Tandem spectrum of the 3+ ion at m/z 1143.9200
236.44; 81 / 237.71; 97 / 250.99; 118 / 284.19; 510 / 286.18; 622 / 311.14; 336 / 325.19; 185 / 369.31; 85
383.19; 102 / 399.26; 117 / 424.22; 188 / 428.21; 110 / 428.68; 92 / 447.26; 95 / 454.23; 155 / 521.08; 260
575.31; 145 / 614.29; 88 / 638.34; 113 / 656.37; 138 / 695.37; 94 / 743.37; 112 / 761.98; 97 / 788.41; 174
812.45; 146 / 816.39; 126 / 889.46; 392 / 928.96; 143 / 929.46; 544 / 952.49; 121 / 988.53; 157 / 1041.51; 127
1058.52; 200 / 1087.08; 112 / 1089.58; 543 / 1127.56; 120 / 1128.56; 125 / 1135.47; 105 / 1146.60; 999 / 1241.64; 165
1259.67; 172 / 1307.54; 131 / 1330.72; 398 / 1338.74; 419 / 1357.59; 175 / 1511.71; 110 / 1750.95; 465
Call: NPIESQFLESLADNLNAEIALGTVTNVEEAVK at M+1, probable, 85%; anything else, unlikely, 15%
Molecular formula: C149H242N38O54 | Species: Homo sapiens | Precursor neutral mass: 3428.738 Da (M+1 peak) | Order not shown by the fragments: N1-I3, S5-F7, S10-I19, N26-V27, E28-K32
Fragment assignments:
b3: 325.19
LNAE internal: 428.21
b4: 454.23
y5: 575.31
y6-H2O: 656.37
y7: 788.41
b7: 816.39
y8: 889.46
b8: 929.46
y9: 988.53
b9-NH3: 1041.51
b9: 1058.52
y10: 1089.58
b10-H2O: 1127.56
b10-H2O 13C: 1128.56
y11: 1146.60
y24-H2O²⁺: 1241.64
y12: 1259.67
y13: 1330.72

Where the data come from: Source organism: Homo sapiens. Sample details: strain: K562; material: cultured cells; fraction: SCX fraction 4; method: Q Exactive, label-free. Cleavage enzyme: trypsin. The fragmentation method was HCD.